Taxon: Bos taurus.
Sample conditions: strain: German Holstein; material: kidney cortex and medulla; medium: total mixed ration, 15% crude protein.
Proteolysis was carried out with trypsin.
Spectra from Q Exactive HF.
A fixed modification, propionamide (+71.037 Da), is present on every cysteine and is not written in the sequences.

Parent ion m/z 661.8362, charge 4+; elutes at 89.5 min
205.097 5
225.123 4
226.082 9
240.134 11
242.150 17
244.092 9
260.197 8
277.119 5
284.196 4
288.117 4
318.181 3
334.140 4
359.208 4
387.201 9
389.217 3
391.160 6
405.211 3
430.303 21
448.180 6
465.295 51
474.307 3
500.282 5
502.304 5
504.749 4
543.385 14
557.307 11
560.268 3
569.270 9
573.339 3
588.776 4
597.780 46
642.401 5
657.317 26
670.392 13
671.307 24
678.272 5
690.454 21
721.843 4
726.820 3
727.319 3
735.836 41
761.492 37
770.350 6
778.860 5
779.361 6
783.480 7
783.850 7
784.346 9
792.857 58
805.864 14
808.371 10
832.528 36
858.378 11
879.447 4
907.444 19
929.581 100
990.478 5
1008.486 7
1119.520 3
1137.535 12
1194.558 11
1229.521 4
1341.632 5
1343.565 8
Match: IQYHEHVTEGFENMPAAFIGLLK - 0.99
Intensity explained: 82%
Bond coverage: 17 of 22
Source protein: Prostaglandin reductase 1 (PTGR1, Q3SZJ4)
Residues: 296-318
Neutral mass: 2643.316 Da
Residues whose order the peaks leave open: I1-Q2, H4-H6, G20-L21, L22-K23
Ion assignments:
m/z 205.097: internal GF
m/z 225.123: b2-17
m/z 226.082: internal EN-18
m/z 240.134: internal PAA
m/z 242.150: b2
m/z 244.092: internal EN
m/z 260.197: y2
m/z 277.119: internal FE
m/z 284.196: internal IGL
m/z 288.117: internal TEG
m/z 318.181: internal FIG
m/z 334.140: internal EGF
m/z 387.201: b3-18
m/z 389.217: internal AFIG
m/z 391.160: internal FEN
m/z 405.211: b3
m/z 430.303: y4
m/z 448.180: internal GFEN
m/z 465.295: y9(2+)
m/z 504.749: b8(2+)
m/z 543.385: y5
m/z 557.307: internal PAAFIG
m/z 560.268: b9-18(2+)
m/z 569.270: b9(2+)
m/z 588.776: b10-18(2+)
m/z 597.780: b10(2+)
m/z 690.454: y6
m/z 727.319: b12-17(2+)
m/z 735.836: b12(2+)
m/z 761.492: y7
m/z 783.850: b13-18(2+)
m/z 784.346: b13-17(2+)
m/z 792.857: b13(2+)
m/z 808.371: b6
m/z 832.528: y8
m/z 858.378: b14(2+)
m/z 879.447: a7
m/z 907.444: b7
m/z 929.581: y9
m/z 990.478: b8-18
m/z 1008.486: b8
m/z 1119.520: b9-18
m/z 1137.535: b9
m/z 1194.558: b10
m/z 1341.632: b11